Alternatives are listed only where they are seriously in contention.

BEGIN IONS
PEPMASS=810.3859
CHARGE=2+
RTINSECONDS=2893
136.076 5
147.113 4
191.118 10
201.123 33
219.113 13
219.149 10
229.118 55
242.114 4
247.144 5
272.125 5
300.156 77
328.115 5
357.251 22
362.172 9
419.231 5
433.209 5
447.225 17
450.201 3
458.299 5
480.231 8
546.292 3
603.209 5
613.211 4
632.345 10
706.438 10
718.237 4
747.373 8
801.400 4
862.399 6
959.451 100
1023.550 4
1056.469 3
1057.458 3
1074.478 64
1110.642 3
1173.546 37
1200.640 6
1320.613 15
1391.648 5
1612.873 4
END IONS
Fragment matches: 147.113 y1 | 357.251 y3 | 458.299 y4 | 632.345 y5 | 747.373 y6 | 862.399 y7 | 959.451 y8 | 480.231 y8(2+) | 1074.478 y9 | 1173.546 y10 | 1320.613 y11 | 1391.648 y12 | 229.118 b2 | 300.156 b3 | 447.225 b4 | 546.292 b5 | 1056.469 y9-H2O | 1057.458 y9-NH3 | 201.123 a2 | 419.231 a4 | 191.118 AF-CO internal | 219.113 AF internal | 219.149 FV-CO internal | 247.144 FV internal | 328.115 DPD internal | 362.172 FVD internal | 433.209 AFVD internal | 603.209 PDDC[Propionamide]T internal
Plausible peptides:
- DLAFVDPDDC[Propionamide]TPLK, probable, 90%
Elemental formula: C71H110N16O25S
Precursor error: +1.5 ppm
Matched intensity: 91%
Bonds covered: 11 of 13
Stretches of unproven order: D1-L2, P12-L13

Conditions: Organism of origin: Homo sapiens. Recorded for this sample: strain: HEK-293T; material: cells; genotype: Flag empty vector; treatment: anti-Flag immunoprecipitation; time: 48 h after transfection; extract: Flag M2-agarose pull-down, SDS-PAGE. Protease for the digest: trypsin. Spectra from Orbitrap Fusion Lumos, fragmentation method HCD.